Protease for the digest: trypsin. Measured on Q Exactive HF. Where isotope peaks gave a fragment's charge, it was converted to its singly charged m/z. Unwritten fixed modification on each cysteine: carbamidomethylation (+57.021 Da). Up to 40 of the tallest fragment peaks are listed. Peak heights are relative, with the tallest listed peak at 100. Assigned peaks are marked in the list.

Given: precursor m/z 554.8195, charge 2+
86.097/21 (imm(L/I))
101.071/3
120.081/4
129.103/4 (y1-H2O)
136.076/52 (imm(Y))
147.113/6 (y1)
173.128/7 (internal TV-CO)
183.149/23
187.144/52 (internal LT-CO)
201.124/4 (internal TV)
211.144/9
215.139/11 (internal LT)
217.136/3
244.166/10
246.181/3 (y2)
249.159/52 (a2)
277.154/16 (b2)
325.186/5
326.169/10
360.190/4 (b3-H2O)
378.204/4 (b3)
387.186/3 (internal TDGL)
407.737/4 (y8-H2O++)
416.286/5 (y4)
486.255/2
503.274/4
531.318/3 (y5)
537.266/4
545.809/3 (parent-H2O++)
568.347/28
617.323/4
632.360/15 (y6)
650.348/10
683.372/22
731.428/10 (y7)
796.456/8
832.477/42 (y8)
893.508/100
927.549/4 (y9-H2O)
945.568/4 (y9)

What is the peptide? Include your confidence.
YLTVTDGLVK - 90%

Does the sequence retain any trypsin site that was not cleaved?
Zero missed sites.

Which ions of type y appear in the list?
y1, y2, y4, y5, y6, y7, y8 and y9.